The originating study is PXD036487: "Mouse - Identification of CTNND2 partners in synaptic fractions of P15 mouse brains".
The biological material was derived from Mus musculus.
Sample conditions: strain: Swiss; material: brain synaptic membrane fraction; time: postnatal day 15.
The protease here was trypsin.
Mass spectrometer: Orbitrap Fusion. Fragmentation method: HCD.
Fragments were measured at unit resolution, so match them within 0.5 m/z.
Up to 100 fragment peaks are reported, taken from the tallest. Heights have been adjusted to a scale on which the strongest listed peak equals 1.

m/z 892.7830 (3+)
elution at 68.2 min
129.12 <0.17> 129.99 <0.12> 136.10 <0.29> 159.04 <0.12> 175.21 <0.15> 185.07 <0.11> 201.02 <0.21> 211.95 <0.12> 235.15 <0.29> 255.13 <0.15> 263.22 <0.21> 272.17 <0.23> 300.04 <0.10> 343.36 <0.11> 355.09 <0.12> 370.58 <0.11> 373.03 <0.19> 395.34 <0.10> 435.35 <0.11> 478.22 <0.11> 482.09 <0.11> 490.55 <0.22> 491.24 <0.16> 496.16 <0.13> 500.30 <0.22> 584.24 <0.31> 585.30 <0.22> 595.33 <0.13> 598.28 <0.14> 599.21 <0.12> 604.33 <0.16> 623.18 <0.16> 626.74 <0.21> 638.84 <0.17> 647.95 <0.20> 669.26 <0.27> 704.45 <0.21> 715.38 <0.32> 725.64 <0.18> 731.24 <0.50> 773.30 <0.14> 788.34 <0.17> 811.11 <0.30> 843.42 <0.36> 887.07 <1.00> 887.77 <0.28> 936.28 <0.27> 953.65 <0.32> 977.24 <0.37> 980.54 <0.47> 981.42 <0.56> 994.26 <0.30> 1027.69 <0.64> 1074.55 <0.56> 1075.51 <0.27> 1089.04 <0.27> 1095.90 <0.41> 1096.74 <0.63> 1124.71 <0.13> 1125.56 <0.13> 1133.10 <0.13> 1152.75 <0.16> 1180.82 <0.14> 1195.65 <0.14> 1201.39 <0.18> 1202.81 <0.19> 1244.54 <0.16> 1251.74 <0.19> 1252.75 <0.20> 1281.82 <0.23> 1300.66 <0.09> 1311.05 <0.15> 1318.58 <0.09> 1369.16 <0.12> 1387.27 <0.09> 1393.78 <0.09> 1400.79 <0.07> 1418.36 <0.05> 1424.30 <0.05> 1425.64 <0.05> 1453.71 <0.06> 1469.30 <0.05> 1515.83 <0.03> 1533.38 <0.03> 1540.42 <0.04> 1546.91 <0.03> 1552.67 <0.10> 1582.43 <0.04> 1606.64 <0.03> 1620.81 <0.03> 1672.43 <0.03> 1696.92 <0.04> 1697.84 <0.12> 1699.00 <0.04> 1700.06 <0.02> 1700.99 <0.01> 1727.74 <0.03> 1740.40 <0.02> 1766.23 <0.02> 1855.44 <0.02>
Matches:
- DLSGIHTTDAITSLSALHQSQPMPR (confident)
Modifications: none | Chemical formula: C113H186N34O39S | Precursor mass error: -2.4 ppm | Intensity explained: 42% | Bonds covered: 12 of 24 | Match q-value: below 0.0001 | Species: Mus musculus | Measured neutral mass: 2675.327 Da | Order not fixed by the main ion series: D1-G4, T8-I11, T12-L14, S15-L17, S20-Q21, P22-M23
Peaks accounted for: 175.21 -> y1, 201.02 -> a2, 255.13 -> y2-17, 272.17 -> y2, 355.09 -> b4-18, 373.03 -> b4, 500.30 -> y4, 595.33 -> a6, 604.33 -> b12-18(2+), 623.18 -> b6, 647.95 -> b13-18(2+), 704.45 -> b14-18(2+), 715.38 -> y6, 731.24 -> y20(3+), 843.42 -> y7, 887.07 -> p-18(3+), 977.24 -> y18(2+), 980.54 -> y8, 981.42 -> b19(2+), 1027.69 -> y19(2+), 1089.04 -> b21(2+), 1095.90 -> y20(2+), 1124.71 -> b11, 1152.75 -> y21(2+), 1251.74 -> y11 or b24(2+), 1425.64 -> b14, 1552.67 -> y14, 1696.92 -> b17